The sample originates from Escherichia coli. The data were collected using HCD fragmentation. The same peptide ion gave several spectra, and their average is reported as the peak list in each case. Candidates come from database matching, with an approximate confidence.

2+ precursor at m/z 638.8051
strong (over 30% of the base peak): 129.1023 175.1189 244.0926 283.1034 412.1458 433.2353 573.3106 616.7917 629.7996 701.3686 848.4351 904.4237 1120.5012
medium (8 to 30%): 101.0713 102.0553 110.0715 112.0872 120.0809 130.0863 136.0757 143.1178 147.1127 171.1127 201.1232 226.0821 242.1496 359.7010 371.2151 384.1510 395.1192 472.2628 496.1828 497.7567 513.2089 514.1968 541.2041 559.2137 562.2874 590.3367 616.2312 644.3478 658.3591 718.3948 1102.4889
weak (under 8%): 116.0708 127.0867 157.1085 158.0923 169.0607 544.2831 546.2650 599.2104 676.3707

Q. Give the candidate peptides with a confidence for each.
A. Q(pyro)GNEFGATTGRR (prob. 0.99)

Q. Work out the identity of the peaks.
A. 102.06 E immonium, 112.09 R-NH3 immonium, 120.08 F immonium, 157.11 y1-H2O, 158.09 y1-NH3, 169.06 b2, 175.12 y1, 226.08 int. NE-H2O, 244.09 int. NE, 283.10 b3, 359.70 y7^2, 371.22 y3-NH3, 384.15 a4, 395.12 b4-NH3, 412.15 b4, 433.24 y8^2, 472.26 y4-NH3, 497.76 y9^2, 541.20 b5-H2O, 546.27 y10-NH3^2, 559.21 b5, 573.31 y5-NH3, 590.34 y5, 599.21 b6-NH3, 616.23 b6, 629.80 prec-H2O^2, 644.35 y6-NH3, 701.37 y7-NH3, 718.39 y7, 848.44 y8-NH3, 1102.49 b11